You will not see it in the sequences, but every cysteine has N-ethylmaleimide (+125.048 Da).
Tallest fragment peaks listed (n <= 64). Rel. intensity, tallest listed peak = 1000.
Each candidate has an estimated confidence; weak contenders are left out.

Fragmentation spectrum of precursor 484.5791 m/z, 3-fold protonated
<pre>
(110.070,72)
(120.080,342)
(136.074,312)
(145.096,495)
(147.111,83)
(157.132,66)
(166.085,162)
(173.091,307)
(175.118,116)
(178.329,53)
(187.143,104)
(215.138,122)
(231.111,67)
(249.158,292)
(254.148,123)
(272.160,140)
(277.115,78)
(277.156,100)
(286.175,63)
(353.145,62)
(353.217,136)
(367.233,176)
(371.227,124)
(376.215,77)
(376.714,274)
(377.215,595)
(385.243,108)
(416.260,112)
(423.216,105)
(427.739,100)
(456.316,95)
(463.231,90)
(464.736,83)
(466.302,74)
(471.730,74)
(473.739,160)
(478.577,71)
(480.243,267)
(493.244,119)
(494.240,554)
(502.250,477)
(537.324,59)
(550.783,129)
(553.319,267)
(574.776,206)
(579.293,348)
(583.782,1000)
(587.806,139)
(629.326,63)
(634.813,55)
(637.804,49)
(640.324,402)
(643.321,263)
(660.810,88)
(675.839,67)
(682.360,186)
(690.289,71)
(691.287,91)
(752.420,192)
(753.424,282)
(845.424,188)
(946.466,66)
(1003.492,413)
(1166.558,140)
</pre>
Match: TAIYGTYEHQLR, 0.99
Modified residues: none
Theoretical neutral mass: 1450.7205 Da
Precursor mass error: -3.4 ppm
Intensity explained: 49%
Order taken from the database: Q10-L11
Fragment annotation: [(110.07, "imm H"), (136.07, "imm Y"), (145.10, "a2"), (173.09, "b2"), (175.12, "y1"), (249.16, "internal IY-CO"), (277.16, "internal IY"), (286.18, "b3"), (416.26, "y3"), (423.22, "y6^2"), (464.74, "y7-H2O^2"), (473.74, "y7^2"), (478.58, "precursor-H2O^3"), (493.24, "y8-H2O^2"), (502.25, "y8^2"), (553.32, "y4"), (574.78, "y9-H2O^2"), (583.78, "y9^2"), (640.32, "y10^2"), (675.84, "y11^2"), (682.36, "y5"), (845.42, "y6"), (946.47, "y7"), (1003.49, "y8"), (1166.56, "y9")]

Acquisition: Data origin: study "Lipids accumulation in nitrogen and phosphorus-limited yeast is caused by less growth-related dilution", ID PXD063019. The study covers Yarrowia lipolytica and Rhodotorula toruloides. Sample conditions: strain: IFO0880; material: cells; method: label-free data-dependent acquisition, Orbitrap Fusion Lumos. The digestion used trypsin. Peptide fragmentation: HCD.